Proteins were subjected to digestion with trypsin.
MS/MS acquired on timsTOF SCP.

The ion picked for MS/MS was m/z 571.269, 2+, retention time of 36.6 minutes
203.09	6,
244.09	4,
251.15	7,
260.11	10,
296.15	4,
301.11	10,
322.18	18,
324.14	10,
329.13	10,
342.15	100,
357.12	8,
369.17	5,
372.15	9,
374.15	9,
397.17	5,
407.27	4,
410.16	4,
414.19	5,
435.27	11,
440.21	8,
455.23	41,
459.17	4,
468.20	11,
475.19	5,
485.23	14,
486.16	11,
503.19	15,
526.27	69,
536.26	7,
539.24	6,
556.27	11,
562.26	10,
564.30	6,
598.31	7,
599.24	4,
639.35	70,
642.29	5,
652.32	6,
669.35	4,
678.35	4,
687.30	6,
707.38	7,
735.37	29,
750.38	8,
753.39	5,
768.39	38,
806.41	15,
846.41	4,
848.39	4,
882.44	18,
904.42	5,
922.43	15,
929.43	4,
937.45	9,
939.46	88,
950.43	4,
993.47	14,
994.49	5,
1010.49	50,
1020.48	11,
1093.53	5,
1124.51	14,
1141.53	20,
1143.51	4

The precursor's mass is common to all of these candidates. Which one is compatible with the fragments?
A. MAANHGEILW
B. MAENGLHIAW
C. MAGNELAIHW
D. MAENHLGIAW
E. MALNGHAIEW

Answer: C
b and y ions that find a matching peak: 4 for A, 7 for B, 13 for C, 4 for D and 4 for E.

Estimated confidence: almost certain
Annotation: int. IH at 251.15, b3 at 260.11, int. GNE at 301.11, int. AIH at 322.18, y2-H2O at 324.14, y2 at 342.15, b4-NH3 at 357.12, int. AGNE at 372.15, b4 at 374.15, int. GNEL at 414.19, int. LAIH at 435.27, y3 at 455.23, a5 at 475.19, b5-NH3 at 486.16, b5 at 503.19, y4 at 526.27, p-H2O^2+ at 562.26, b6-NH3 at 599.24, y5 at 639.35, b7 at 687.30, y6-H2O at 750.38, y6 at 768.39, y7 at 882.44, y8-NH3 at 922.43, b9 at 937.45, y8 at 939.46, y9-NH3 at 993.47, y9 at 1010.49, p at 1141.53